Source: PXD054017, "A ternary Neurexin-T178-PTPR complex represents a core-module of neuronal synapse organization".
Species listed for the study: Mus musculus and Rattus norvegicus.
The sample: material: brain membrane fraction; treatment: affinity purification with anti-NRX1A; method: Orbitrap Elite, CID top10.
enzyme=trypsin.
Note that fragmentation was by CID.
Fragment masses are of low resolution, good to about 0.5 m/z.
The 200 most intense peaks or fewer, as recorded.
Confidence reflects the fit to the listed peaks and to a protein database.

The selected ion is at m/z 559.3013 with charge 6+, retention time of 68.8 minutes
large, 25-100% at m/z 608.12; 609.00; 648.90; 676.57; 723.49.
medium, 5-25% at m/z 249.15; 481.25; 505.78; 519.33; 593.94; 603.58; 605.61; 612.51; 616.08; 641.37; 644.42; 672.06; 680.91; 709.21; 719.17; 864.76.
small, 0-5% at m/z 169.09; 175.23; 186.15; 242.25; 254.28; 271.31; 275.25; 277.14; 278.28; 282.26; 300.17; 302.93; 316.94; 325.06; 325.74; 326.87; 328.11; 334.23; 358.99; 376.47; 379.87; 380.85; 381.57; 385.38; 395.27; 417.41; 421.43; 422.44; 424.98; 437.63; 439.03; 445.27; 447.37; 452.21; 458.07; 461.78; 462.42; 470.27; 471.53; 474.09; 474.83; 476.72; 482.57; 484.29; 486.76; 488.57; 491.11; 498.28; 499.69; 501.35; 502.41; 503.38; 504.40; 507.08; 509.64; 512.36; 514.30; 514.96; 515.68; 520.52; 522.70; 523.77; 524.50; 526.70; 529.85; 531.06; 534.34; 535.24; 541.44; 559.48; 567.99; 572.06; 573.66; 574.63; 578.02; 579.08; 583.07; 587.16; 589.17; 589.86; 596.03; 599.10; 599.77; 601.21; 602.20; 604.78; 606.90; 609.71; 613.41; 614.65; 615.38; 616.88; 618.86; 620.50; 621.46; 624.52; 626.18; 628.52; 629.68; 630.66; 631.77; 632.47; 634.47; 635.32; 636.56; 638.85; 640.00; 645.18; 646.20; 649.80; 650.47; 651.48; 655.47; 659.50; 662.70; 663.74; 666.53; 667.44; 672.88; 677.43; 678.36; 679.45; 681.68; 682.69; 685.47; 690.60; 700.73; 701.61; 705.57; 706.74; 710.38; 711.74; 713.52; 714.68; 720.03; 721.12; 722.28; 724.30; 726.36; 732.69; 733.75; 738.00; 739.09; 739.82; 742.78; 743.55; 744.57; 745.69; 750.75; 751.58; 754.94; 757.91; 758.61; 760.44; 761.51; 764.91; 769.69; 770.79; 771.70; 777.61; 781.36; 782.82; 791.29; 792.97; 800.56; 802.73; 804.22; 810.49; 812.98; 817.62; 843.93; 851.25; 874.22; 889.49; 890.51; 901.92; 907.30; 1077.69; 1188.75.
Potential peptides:
* YLGQGLQYGSFTDLRHPTDLLSHPLPLRR, probability 90%
Modifications: none | Theoretical neutral mass: 3349.7684 Da | Precursor mass error: -1.3 ppm | Intensity explained: 17% | Cleavages seen: 7 of 28 | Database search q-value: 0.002 | Protein's organism: Mus musculus | Neutral mass: 3349.764 Da | Order taken from the database: Y1-L2, G3-G5, Y8-F11, T12-P17, T18-H23, P24-R29
Peaks accounted for: 249.15 a2 | 277.14 b2 | 376.47 y6 2+ | 519.33 b5 | 520.52 b5 iso1 | 608.12 b11 2+ | 615.38 b6-NH3 | 632.47 b6 | 709.21 y12 2+ | 760.44 b7 | 761.51 b7 iso1